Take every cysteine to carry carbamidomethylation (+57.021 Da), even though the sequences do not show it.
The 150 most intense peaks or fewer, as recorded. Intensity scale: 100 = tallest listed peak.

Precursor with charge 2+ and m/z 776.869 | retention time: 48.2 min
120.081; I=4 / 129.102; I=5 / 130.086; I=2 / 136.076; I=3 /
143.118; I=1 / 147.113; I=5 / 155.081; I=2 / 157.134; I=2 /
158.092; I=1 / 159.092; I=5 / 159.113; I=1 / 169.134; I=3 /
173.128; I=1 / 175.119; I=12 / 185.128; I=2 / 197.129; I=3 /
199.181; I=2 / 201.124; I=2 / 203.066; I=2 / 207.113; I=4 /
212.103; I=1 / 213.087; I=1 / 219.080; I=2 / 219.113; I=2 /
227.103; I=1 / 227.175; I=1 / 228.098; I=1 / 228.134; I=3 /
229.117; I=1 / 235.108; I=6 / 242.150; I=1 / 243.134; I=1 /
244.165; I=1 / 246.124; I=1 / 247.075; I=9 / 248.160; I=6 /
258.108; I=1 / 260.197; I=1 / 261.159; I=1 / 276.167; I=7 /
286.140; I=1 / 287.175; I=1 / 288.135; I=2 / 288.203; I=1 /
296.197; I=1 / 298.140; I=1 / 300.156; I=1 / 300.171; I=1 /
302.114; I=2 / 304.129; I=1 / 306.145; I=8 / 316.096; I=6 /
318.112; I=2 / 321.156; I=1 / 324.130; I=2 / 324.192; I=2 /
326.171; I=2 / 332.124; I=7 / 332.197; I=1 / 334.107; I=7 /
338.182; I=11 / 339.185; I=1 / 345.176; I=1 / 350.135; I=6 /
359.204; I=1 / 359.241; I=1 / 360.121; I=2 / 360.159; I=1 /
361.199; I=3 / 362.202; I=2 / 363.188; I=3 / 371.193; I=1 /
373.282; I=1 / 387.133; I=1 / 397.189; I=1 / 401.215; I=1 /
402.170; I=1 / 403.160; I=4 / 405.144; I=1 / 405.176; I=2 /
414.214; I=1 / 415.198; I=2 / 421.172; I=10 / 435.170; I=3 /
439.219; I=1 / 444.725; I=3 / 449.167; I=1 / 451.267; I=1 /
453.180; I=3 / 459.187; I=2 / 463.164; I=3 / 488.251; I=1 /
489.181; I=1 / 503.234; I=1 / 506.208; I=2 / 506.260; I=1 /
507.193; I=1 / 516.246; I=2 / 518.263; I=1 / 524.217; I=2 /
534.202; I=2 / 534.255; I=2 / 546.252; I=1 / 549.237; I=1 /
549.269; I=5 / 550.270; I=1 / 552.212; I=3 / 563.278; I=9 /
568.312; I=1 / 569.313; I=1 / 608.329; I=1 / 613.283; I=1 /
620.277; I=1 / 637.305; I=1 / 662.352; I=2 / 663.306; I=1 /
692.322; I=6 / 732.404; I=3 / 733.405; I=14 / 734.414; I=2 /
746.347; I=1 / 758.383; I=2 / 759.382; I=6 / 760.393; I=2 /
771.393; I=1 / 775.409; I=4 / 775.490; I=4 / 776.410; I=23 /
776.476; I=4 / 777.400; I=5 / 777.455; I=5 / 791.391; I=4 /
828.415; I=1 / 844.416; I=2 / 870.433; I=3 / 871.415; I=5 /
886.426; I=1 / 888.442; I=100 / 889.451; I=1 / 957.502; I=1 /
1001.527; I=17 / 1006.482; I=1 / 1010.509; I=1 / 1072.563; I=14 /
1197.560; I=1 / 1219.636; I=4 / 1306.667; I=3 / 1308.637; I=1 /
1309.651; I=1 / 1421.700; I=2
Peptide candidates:
1. MDSFALPVEGTETR [99%]
Matched intensity: 57%
Cleavages seen: 12 of 13
From protein: COP9 signalosome complex subunit 5 (COPS5, Q92905)
Species: Homo sapiens
Measured neutral mass: 1551.723 Da
Order not fixed by the main ion series: T11-E12
Marked peaks: [(120.081, "immonium F"), (157.134, "int AL-CO"), (158.092, "y1-NH3"), (169.134, "int PV-CO"), (175.119, "y1"), (185.128, "int AL"), (197.129, "int PV"), (201.124, "int VE-CO"), (203.066, "int DS"), (207.113, "int SF-CO"), (219.080, "a2"), (219.113, "int FA"), (229.117, "int VE"), (235.108, "int SF"), (247.075, "b2"), (276.167, "y2"), (286.140, "int VEG"), (288.135, "int SFA-H2O"), (306.145, "int SFA"), (316.096, "b3-H2O"), (326.171, "int PVE"), (332.124, "int DSF-H2O"), (332.197, "int FAL"), (334.107, "b3"), (350.135, "int DSF"), (421.172, "int DSFA"), (444.725, "y8(2+)"), (463.164, "b4-H2O"), (488.251, "y4-H2O"), (506.260, "y4"), (524.217, "a5"), (534.202, "b5-H2O"), (546.252, "y5-NH3"), (552.212, "b5"), (563.278, "y5"), (613.283, "int PVEGTE"), (692.322, "y6"), (791.391, "y7"), (870.433, "y8-H2O"), (871.415, "y8-NH3"), (888.442, "y8"), (889.451, "y8 iso1"), (1001.527, "y9"), (1072.563, "y10"), (1219.636, "y11"), (1306.667, "y12"), (1421.700, "y13")]

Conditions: Organism of origin: Homo sapiens. Experimental condition: clinical group: histologically normal; time: adult; material: monocytes; extract: basic reversed-phase peptide fractionation; method: basic reversed-phase fractionation, LTQ Orbitrap Elite; fraction: 06. The experiment used HCD for fragmentation.